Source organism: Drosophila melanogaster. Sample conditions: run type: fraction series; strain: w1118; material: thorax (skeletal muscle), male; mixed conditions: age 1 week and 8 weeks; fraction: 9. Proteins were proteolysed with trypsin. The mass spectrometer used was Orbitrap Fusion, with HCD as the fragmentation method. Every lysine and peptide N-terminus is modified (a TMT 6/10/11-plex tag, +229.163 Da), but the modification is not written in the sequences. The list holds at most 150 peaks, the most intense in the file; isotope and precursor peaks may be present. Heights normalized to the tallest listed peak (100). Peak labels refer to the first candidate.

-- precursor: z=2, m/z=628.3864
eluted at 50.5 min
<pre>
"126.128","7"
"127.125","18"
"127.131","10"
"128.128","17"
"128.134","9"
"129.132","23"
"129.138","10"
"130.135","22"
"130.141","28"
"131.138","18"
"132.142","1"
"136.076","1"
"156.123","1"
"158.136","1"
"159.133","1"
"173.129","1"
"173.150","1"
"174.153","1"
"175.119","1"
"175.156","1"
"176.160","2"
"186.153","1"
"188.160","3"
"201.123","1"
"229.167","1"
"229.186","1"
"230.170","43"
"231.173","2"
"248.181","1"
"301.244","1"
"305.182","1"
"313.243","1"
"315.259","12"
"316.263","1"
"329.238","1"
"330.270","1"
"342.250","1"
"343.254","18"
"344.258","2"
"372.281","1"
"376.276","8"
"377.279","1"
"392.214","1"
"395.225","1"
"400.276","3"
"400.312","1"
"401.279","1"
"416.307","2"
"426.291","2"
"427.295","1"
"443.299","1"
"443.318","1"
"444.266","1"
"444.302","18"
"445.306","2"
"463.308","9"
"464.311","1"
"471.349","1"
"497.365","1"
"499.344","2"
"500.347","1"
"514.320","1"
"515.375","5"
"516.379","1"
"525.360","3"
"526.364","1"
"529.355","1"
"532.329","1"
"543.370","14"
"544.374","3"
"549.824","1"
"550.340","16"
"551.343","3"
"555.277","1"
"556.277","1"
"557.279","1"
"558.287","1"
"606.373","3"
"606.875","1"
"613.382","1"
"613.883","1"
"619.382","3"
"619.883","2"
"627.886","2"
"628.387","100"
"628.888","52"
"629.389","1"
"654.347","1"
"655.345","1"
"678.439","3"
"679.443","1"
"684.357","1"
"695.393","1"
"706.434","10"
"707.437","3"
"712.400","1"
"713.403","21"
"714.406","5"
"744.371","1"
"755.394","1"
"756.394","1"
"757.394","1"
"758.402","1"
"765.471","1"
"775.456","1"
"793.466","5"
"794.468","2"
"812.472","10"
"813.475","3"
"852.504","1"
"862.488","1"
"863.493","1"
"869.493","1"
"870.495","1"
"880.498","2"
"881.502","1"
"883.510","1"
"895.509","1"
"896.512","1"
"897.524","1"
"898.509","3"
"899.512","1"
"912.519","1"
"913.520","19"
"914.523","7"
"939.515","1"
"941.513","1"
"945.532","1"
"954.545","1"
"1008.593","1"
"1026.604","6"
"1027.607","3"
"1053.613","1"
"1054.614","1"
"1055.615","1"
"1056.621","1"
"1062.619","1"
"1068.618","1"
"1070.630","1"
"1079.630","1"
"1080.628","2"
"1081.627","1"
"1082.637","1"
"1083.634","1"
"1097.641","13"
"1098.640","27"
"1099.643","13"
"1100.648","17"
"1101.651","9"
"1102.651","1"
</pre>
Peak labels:
376.276: y1 +K
463.308: y2 +S
550.340: y3 +S
713.403: y4 +Y
812.472: y5 +V
913.520: y6 +T
343.254: b1 +L
444.302: b2 +T
543.370: b3 +V
706.434: b4 +Y
793.466: b5 +S
880.498: b6 +S
532.329: y3-18
695.393: y4-18
895.509: y6-18
426.291: b2-18
525.360: b3-18
775.456: b5-18
862.488: b6-18
315.259: a1
416.307: a2
515.375: a3
678.439: a4
765.471: a5
852.504: a6
619.382: precursor-18^2
628.387: precursor^2
173.129: internal-TV-28
201.123: internal-TV
136.076: Imm-Y
230.170: tag ion
126.128: tag reporter
127.125: tag reporter
127.131: tag reporter
128.128: tag reporter
128.134: tag reporter
129.132: tag reporter
129.138: tag reporter
130.135: tag reporter
130.141: tag reporter
131.138: tag reporter
132.142: tag reporter M+1
231.173: tag ion M+1
316.263: a1 M+1
344.258: b1 M+1
377.279: y1 M+1
427.295: b2-18 M+1
445.306: b2 M+1
464.311: y2 M+1
516.379: a3 M+1
526.364: b3-18 M+1
544.374: b3 M+1
551.343: y3 M+1
619.883: precursor-18^2 M+1
628.888: precursor^2 M+1
629.389: precursor^2 M+2
679.443: a4 M+1
707.437: b4 M+1
714.406: y4 M+1
794.468: b5 M+1
813.475: y5 M+1
863.493: b6-18 M+1
881.502: b6 M+1
896.512: y6-18 M+1
914.523: y6 M+1
Putative IDs:
1) LTVYSSK: firm, 99%
Theoretical neutral mass: 1254.7589 Da
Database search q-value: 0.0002
From protein: Grasp65 (Grasp65, Q9VW57)
Residues: 69-75
Residues the ladder does not order: none